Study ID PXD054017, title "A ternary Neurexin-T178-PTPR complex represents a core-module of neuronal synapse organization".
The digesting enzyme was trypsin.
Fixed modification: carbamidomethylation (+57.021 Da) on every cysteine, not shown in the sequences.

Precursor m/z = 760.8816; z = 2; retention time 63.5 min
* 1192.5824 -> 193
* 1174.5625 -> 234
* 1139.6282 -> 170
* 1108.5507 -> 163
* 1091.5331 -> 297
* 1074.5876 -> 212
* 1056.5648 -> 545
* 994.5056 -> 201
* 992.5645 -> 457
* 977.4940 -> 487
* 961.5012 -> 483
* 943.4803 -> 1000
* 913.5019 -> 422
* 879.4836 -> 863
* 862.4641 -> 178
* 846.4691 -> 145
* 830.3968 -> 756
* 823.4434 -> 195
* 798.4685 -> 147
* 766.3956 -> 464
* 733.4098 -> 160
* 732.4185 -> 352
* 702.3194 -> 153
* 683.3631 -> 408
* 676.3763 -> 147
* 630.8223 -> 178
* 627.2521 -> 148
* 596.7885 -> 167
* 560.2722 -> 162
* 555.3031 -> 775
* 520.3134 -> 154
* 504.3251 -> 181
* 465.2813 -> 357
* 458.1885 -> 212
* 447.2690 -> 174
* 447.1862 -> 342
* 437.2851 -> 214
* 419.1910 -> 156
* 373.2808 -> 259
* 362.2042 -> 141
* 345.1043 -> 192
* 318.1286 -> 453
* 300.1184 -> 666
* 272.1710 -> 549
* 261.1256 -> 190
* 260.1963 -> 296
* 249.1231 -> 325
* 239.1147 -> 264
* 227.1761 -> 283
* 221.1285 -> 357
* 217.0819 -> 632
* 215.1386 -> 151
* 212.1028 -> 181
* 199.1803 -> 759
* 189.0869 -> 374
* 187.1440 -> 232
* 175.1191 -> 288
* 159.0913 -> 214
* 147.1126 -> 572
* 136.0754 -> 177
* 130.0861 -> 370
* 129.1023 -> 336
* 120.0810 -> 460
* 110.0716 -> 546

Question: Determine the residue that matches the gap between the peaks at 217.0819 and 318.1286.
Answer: Measured gap 101.0467 versus residue mass 101.0477: a match to threonine (T).

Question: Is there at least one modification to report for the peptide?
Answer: Affirmative: oxidation on M7.

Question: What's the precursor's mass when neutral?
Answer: Evaluating 2 × (m/z − 1.00728) gives 1519.749 Da.

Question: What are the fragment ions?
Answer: y1 175.1191, y2 272.1710, y4 555.3031, y5 683.3631, y6 830.3968, y7 943.4803, y8 1056.5648, b2 217.0819, b3 318.1286, y6-CH4SO 766.3956, y7-CH4SO 879.4836, y8-CH4SO 992.5645, y9-CH4SO 1139.6282, b3-H2O 300.1184, b4-H2O 447.1862, b5-H2O 560.2722, a2 189.0869, int TFL 362.2042, imm(F) 120.0810, imm(W) 159.0913

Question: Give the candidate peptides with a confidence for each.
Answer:
- SETFLLM(+15.99)QPWPR: 0.99
Further peaks fit a co-eluting peptide: IITHPNFNGNTLDNDIMLIK, charge 3, m/z 761.73; its peaks: y1 147.1126, b2 227.1761, y2 260.1963, y3 373.2808, b4 465.2813, b6 676.3763, b7 823.4434, y7 846.4691, y8 961.5012, b9 994.5056, y9 1074.5876, b10 1108.5507